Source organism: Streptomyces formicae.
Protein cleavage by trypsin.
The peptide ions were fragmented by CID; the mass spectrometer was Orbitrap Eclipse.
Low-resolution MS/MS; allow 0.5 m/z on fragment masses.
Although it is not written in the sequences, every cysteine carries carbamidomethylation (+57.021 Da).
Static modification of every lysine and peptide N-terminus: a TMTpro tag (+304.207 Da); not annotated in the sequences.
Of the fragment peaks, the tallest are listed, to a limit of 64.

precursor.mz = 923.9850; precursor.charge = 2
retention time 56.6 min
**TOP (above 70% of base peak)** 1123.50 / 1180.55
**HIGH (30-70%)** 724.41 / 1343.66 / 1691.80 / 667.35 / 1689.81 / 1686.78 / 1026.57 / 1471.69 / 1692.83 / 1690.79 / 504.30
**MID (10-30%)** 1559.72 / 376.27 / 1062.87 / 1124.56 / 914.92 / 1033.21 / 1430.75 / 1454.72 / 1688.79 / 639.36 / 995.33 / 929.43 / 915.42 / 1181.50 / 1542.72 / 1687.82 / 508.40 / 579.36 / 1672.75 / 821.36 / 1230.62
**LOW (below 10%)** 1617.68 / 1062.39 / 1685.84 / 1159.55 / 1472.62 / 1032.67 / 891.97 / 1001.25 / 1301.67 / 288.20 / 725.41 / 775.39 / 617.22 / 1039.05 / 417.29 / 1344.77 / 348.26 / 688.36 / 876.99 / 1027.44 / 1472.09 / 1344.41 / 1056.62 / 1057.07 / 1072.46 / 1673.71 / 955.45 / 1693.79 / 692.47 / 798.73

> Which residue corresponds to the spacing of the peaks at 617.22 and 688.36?
They sit 71.14 apart, and that matches alanine (A) (residue mass 71.04).

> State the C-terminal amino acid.
Arginine, symbol R.

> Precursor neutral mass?
The calculation (m/z − 1.00728) × 2 returns 1845.955 Da.

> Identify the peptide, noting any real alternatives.
  AQYGPPPGSAAEELR - 99%

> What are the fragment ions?
y(2) (288.20), a(1) (348.26), b(1) (376.27), y(3) (417.29), b(2) (504.30), y(5) (617.22), a(3) (639.36), b(3) (667.35), y(6) (688.36), b(4) (724.41), b(4) iso1 (725.41), y(7) (775.39), b(5) (821.36), p-H2O^2 (914.92), y(9) (929.43), y(10) (1026.57), y(10) iso1 (1027.44), b(8) (1072.46), y(11) (1123.50), y(11) iso1 (1124.56), b(9) (1159.55), y(12) (1180.55), y(12) iso1 (1181.50), b(10) (1230.62), b(11) (1301.67), y(13) (1343.66), b(12) (1430.75), y(14)-NH3 (1454.72), y(14) (1471.69), b(13)-NH3 (1542.72), b(13) (1559.72), b(14) (1672.75), b(14) iso1 (1673.71)

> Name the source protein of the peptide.
DUF5304 domain-containing protein (KY5_2112c, A0A291Q5Q9), residues 34 to 48.

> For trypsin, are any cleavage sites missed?
No site was missed.